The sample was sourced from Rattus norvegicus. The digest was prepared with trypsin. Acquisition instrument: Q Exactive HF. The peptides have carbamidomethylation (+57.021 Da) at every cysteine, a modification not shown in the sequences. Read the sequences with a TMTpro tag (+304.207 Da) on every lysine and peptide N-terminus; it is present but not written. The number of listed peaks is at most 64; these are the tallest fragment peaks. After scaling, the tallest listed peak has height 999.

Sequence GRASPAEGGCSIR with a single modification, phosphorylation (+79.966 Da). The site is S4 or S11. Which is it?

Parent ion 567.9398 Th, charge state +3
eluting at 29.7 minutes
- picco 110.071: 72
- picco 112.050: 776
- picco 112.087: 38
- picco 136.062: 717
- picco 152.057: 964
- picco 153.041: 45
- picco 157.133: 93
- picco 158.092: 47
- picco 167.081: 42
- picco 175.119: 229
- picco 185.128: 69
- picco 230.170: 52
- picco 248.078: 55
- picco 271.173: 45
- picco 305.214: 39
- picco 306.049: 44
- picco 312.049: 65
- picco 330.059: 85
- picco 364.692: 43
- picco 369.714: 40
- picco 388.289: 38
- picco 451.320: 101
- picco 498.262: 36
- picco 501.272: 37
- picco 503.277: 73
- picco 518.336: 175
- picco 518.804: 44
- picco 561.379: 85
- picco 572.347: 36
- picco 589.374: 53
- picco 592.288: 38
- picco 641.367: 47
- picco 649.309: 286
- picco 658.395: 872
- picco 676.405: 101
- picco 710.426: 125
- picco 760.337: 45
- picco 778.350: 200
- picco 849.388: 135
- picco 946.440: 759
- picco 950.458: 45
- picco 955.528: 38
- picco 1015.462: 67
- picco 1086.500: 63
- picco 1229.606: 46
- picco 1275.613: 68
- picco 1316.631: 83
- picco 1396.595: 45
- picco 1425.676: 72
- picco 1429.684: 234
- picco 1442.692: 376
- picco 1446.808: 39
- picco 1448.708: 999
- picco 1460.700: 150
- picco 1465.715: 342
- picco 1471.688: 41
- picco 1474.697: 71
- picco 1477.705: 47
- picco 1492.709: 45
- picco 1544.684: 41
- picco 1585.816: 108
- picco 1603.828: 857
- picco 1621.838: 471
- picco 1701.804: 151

The peptide is GRAS[Phospho]PAEGGCSIR, with the modification on S4. For y6 at 649.309, y7 at 778.350 and y9 at 946.440, S4 gives a match and placement on S11 gives none.

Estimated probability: 99%
Ion assignments:
175.119  y1 +R
592.288  y5
649.309  y6 +G
778.350  y7 +E
849.388  y8 +A
946.440  y9 +P
518.336  b2 +GR
589.374  b3 +A
158.092  y1-NH3
271.173  y2-NH3
760.337  y7-H2O
1015.462  y10-H3PO4
1086.500  y11-H3PO4
572.347  b3-NH3
658.395  b4-H3PO4
955.528  b7-H3PO4
1229.606  b10-H3PO4
1316.631  b11-H3PO4
1396.595  b11-H2O
561.379  a3
1701.804  precursor
112.087  immonium R-NH3
305.214  whole tag